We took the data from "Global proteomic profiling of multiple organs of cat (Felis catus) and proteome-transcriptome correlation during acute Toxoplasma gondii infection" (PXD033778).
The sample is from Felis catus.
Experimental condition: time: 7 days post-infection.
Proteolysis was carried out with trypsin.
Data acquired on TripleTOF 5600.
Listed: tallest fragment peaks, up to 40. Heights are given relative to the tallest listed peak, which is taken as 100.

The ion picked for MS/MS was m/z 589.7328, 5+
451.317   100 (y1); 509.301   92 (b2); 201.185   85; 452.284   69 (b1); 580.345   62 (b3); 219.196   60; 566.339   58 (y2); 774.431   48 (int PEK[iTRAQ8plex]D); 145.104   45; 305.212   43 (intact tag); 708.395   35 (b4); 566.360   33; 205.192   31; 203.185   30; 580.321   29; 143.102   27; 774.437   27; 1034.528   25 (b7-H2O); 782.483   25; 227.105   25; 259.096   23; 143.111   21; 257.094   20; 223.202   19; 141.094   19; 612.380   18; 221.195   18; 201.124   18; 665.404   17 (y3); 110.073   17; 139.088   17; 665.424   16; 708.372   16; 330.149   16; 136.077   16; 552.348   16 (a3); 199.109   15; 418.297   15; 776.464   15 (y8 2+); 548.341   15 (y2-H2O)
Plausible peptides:
1. [iTRAQ8plex]-FGAQQDTIEVPEK[iTRAQ8plex]DLVDK[iTRAQ8plex], probability 90%
Bond coverage: 8 of 17; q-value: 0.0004; Species: Felis catus; Precursor neutral mass: 2943.628 Da; Order not fixed by the main ion series: Q5-V10, P11-L15